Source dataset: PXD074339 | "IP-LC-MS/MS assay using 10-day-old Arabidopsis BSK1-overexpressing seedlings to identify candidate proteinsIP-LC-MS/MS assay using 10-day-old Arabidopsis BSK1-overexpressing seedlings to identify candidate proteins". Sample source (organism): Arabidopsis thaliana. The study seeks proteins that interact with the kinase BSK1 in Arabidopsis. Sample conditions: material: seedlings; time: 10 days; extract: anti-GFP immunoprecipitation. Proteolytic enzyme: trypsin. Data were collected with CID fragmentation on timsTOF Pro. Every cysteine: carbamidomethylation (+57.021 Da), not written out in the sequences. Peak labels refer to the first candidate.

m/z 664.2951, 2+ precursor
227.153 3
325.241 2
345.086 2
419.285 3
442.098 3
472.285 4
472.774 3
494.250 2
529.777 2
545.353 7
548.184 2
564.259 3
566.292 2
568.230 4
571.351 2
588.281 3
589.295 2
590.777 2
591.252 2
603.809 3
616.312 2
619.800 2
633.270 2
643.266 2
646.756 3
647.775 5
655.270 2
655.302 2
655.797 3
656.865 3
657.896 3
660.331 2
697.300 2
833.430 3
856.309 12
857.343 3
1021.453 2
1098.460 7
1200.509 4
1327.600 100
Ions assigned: 568.23 is y_4, 856.31 is y_6, 1098.46 is y_8, 472.29 is b_4, 1021.45 is b_8, 591.25 is b_9(2+), 655.30 is precursor-H2O(2+), 655.80 is precursor-NH3(2+), 1327.60 is precursor
Proposed sequence: KTEICQTCCK, probability 0.90
Monoisotopic mass: 1326.5730 Da
Precursor mass error: +2.0 ppm
Bonds covered: 5 of 9
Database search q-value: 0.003
Neutral mass: 1326.576 Da
Residues the ladder does not order: K1-T2, E3-I4, C5-Q6, T7-C8